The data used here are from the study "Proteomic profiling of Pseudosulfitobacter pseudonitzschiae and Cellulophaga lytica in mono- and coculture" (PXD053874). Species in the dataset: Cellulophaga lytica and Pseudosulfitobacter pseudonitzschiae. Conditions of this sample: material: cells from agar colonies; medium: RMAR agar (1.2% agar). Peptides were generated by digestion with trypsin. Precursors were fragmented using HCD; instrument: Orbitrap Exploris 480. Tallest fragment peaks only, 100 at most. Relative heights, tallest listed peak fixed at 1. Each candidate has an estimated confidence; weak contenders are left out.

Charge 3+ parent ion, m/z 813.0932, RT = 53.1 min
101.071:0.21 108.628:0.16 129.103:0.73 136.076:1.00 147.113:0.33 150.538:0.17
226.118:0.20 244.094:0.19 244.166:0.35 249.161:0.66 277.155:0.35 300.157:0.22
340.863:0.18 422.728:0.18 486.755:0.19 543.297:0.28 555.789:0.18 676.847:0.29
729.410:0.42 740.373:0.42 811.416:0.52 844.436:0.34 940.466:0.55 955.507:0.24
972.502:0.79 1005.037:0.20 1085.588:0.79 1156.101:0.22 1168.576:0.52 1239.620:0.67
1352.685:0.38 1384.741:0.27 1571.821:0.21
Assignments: y1+ = 147.113; y6+ = 740.373; y7+ = 811.416; y8+ = 940.466; y10+ = 1168.576; y11+ = 1239.620; y12+ = 1352.685; y12++ = 676.847; b7+ = 729.410; b8+ = 844.436; b8++ = 422.728; b9+ = 972.502; b9++ = 486.755; b10+ = 1085.588; b10++ = 543.297; b13+ = 1384.741; y1-H2O+ = 129.103; b2-H2O+ = 226.118; b6-NH3++ = 300.157; int DQ = 244.094; immonium Q = 101.071; immonium Y = 136.076
Sequence: KDLSTAIDQLLADIEAGNKYMK
Match probability: 0.99
Close rivals: nothing close
Formula: C106H177N27O36S
Error: +0.3 ppm
Share of listed intensity explained: 77%
Bonds covered: 11 of 21
Protein: DUF4254 domain-containing protein (Celly_1367, F0RHF2)
Protein's organism: Cellulophaga lytica
Order taken from the database: K1-I7, G17-M21